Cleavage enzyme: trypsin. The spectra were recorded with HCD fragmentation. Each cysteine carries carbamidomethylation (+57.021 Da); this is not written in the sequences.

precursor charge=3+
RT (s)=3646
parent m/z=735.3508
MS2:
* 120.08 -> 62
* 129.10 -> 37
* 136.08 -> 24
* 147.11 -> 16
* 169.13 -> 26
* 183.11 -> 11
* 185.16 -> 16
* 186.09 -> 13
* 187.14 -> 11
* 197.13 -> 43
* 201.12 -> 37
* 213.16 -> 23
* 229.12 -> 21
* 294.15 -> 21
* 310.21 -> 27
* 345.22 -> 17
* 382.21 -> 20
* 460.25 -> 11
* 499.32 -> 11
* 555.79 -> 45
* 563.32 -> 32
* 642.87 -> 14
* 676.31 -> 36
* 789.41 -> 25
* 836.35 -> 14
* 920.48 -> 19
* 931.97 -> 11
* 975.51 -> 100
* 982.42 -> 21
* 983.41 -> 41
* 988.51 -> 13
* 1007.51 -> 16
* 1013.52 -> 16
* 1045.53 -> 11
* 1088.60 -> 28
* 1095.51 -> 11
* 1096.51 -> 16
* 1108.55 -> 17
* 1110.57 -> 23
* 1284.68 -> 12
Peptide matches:
  KFDTN[Deamidated]GDGFITSDELGLVM[Oxidation]K (prob. 80%)
Peak labels: 120.08 [F immonium], 983.41 [b9], 129.10 [y1-H2O], 563.32 [y5], 294.15 [y2], 920.48 [y8], 1108.55 [y10], 1096.51 [b10], 1007.51 [y9], 147.11 [y1], 836.35 [b8], 499.32 [y5-CH4SO]